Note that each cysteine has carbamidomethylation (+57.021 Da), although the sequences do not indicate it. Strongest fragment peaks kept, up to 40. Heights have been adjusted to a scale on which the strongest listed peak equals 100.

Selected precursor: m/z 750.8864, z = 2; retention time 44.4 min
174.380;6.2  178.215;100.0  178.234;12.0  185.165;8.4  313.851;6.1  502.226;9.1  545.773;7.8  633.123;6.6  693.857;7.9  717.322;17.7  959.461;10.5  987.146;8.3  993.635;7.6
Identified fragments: {"y4": 502.226, "y6": 717.322, "y7": 959.461, "a2": 185.165}
Putative peptide: VIDTIK[GG]TNPDDR 90%
Mods: a diglycine remnant of ubiquitin on K6; Formula: C62H105N19O24; Precursor mass error: +0.2 ppm; Bonds covered: 3 of 11; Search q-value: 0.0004; Protein's organism: Homo sapiens; Measured neutral mass: 1499.758 Da; Order taken from the database: V1-I5, T7-N8, P9-R12

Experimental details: Source organism: Homo sapiens. Sample details: strain: HEK293T; material: cells; genotype: mysterin RING finger mutant (H4014N) overexpression; extract: K-ε-GG ubiquitin remnant peptide enrichment. The peptides come from proteins digested with trypsin. Spectra were recorded on Orbitrap Fusion Lumos using HCD fragmentation.